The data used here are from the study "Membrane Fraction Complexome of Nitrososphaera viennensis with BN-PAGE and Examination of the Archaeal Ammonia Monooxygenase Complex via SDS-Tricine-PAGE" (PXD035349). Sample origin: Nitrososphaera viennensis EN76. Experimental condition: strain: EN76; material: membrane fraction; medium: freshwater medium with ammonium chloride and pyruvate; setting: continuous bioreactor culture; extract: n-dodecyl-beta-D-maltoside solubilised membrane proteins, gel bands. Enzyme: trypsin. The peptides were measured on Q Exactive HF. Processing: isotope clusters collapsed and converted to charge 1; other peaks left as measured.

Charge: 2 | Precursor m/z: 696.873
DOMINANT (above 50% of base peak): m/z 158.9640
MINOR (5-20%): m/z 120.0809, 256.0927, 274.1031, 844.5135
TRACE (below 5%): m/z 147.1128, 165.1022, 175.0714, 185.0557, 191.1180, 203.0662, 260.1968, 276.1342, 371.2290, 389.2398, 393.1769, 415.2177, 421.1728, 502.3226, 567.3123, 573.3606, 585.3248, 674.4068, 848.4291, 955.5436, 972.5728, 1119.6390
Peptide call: DSAFQGITAIEIK
ID confidence: 99%
Modified residues: none; Molecular formula: C62H101N15O21; Share of listed intensity explained: 40%; Taxon: Nitrososphaera viennensis
What each peak is:
| m/z | ion |
|---|---|
| 120.0809 | imm(F) |
| 147.1128 | y1 |
| 175.0714 | a2 |
| 185.0557 | b2-H2O |
| 203.0662 | b2 |
| 256.0927 | b3-H2O |
| 260.1968 | y2 |
| 274.1031 | b3 |
| 371.2290 | y3-H2O |
| 389.2398 | y3 |
| 393.1769 | a4 |
| 415.2177 | internal TAIE |
| 421.1728 | b4 |
| 502.3226 | y4 |
| 573.3606 | y5 |
| 674.4068 | y6 |
| 844.5135 | y8 |
| 955.5436 | y9-NH3 |
| 972.5728 | y9 |
| 1119.6390 | y10 |